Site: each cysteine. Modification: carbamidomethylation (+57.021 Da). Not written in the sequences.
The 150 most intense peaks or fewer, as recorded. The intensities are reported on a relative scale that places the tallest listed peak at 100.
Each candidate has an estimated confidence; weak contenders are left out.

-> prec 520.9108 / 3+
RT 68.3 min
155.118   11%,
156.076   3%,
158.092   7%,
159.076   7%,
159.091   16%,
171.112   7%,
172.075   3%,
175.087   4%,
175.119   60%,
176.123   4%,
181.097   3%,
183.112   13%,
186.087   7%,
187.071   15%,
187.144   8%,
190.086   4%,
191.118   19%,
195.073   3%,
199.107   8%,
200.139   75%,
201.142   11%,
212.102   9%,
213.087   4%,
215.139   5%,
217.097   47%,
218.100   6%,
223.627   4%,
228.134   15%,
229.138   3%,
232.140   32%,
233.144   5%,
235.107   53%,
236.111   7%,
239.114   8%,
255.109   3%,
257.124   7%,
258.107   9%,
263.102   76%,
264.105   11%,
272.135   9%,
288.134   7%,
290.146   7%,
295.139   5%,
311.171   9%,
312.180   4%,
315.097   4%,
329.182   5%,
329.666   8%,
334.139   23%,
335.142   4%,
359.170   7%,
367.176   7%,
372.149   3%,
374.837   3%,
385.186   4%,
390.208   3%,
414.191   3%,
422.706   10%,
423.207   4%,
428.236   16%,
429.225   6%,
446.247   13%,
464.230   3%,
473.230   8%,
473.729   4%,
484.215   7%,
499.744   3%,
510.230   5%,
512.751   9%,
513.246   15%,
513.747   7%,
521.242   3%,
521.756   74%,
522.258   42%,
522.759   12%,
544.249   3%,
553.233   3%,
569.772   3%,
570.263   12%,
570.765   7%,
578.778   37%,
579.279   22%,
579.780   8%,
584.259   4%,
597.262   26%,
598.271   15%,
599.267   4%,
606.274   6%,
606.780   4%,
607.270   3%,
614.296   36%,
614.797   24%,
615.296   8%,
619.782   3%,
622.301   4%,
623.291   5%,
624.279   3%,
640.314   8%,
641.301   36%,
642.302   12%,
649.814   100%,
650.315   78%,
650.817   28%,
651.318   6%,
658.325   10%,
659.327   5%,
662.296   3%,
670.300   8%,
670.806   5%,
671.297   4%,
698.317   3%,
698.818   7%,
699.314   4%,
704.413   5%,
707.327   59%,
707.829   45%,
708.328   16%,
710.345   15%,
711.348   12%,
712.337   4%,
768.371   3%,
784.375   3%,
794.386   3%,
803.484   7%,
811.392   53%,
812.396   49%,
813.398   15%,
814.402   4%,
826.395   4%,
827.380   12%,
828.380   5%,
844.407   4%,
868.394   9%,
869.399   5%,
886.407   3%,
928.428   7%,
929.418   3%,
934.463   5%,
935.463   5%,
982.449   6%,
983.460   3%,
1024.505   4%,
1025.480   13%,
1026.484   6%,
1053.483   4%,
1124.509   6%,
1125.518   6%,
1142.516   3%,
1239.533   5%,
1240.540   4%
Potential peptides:
1) FDAANPTWPDRDR [0.99]
Elemental formula: C68H97N21O22; Mass error: -0.7 ppm; Intensity explained: 60%; Species: Ruegeria pomeroyi
Assigned peaks:
y11^2: 649.814
y11^2+i: 650.315
b2: 263.102
y1: 175.119
y12^2: 707.327
a2: 235.107
y12^2+i: 707.829
y9^2: 578.778
y5-NH3: 641.301
y10^2: 614.296
y11^2+2i: 650.817
internal-PTWPD: 597.262
y10^2+i: 614.797
b3: 334.139
y9^2+i: 579.279
imm. W: 159.091
y3-H2O: 428.236
y12^2+2i: 708.328
internal-PTWPD+i: 598.271
y8-NH3^2: 513.246
internal-DA: 187.071
y8-NH3: 1025.480
y3: 446.247
y9-NH3^2: 570.263
y5-NH3+i: 642.302
y6-NH3: 827.380
b2+i: 264.105
y6^2: 422.706
y5: 658.325
internal-NP: 212.102
internal-DAA: 258.107
y8-H2O^2: 512.751
y2-H2O: 272.135
internal-PT: 199.107
y10^2+2i: 615.296
y5-H2O: 640.314
y7^2: 473.230
y9^2+2i: 579.780
y5^2: 329.666
internal-PT-CO: 171.112
y2: 290.146
internal-DA-CO: 159.076
internal-AAN: 257.124
y9-NH3^2+i: 570.765
y12-NH3^2: 698.818
y7-NH3: 928.428
internal-TW: 288.134
y8-NH3^2+i: 513.747
y1-NH3: 158.092
internal-PTW-H2O: 367.176
internal-PDRD: 484.215
internal-AN: 186.087
a2+i: 236.111
b9-H2O: 982.449
y11^2+3i: 651.318
y8-NH3+i: 1026.484
y6-NH3+i: 828.380
y5+i: 659.327
y7^2+i: 473.729
y12-NH3^2+i: 699.314
y3^2: 223.627
y6: 844.407
b3+i: 335.142
y6^2+i: 423.207
y1+i: 176.123
internal-PTW: 385.186
internal-PD: 213.087
y6-H2O: 826.395
b9-H2O+i: 983.460
y6-NH3^2: 414.191
y9-H2O^2: 569.772
internal-PT-H2O: 181.097
internal-DAAN: 372.149
y4-NH3: 544.249
y12-H2O^2: 698.317

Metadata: The study's record names Alteromonas macleodii and Ruegeria pomeroyi DSS-3. The sample: strain: DSS-3; material: cells; medium: acetate. Peptides were generated by digestion with trypsin. These spectra were measured on Orbitrap Fusion.